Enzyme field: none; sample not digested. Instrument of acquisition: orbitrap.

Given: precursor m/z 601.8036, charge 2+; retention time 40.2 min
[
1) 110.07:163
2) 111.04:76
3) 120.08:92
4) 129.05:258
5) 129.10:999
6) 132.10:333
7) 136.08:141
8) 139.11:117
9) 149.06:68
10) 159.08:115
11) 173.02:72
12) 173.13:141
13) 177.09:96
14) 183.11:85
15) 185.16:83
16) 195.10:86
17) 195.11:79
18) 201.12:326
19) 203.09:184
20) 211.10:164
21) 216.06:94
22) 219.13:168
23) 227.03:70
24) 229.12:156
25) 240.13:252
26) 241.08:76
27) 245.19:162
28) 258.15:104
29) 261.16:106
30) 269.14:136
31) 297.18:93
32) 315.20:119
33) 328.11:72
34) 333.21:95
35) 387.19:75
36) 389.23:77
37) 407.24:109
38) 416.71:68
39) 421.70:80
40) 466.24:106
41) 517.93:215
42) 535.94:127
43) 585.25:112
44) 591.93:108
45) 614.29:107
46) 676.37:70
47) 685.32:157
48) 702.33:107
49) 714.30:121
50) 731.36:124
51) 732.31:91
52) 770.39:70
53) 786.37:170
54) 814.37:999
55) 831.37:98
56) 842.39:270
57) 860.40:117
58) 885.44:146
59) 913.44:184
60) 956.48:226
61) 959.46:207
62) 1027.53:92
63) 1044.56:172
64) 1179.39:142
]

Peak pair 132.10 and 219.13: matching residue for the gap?
gap=87.03; residue=serine (S); residue mass=87.03

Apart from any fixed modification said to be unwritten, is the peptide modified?
Nope.

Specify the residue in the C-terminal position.
Leucine or isoleucine, written L/I.

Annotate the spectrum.
y(1) = 132.10; y(2) = 219.13; b(5) = 614.29; b(6) = 685.32; b(7) = 814.37; b(8) = 913.44; y(2)-H2O = 201.12; a(7) = 786.37; a(8) = 885.44; int. VAS-H2O = 240.13; int. VAS = 258.15; int. EVAS = 387.19

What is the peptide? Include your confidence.
QREEAAEVASL
Confidence: good

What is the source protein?
HIRA-interacting protein 3 (HIRIP3, Q9BW71), residues 483 to 493.